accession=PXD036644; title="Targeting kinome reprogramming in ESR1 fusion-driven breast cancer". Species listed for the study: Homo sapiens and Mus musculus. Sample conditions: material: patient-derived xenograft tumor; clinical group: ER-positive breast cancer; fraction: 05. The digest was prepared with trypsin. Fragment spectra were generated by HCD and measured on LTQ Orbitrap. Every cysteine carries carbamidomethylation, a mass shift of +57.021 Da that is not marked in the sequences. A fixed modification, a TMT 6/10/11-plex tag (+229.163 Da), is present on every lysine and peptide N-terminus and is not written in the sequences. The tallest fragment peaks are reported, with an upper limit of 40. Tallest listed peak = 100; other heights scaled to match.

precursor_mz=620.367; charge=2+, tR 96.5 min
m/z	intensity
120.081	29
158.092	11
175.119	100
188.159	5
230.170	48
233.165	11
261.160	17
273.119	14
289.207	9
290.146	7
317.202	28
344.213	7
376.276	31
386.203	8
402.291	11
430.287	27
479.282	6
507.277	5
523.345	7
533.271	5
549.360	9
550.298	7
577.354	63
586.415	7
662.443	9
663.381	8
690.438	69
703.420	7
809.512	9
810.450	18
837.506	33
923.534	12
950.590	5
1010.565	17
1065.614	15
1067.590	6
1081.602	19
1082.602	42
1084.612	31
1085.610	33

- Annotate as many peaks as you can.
  175.119	y1 +R
290.146	y2 +D
550.298	y4 +FL
663.381	y5 +L
810.450	y6 +F
923.534	y7 +I
317.202	b1 +S
430.287	b2 +I
577.354	b3 +F
690.438	b4 +L
837.506	b5 +F
950.590	b6 +L
1065.614	b7 +D
158.092	y1-NH3
273.119	y2-NH3
386.203	y3-NH3
533.271	y4-NH3
289.207	a1
402.291	a2
549.360	a3
662.443	a4
809.512	a5
233.165	internal-IF-CO
261.160	internal-IF
120.081	Imm-F
230.170	cleaved tag

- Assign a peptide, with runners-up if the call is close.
  SIFLFLDR - almost certain

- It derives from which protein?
  Cullin-4A (CUL4A, Q13619, Homo sapiens), residues 151 to 158; number of other genes with the same peptide: 3.

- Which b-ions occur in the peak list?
  b1, b2, b3, b4, b5, b6 and b7.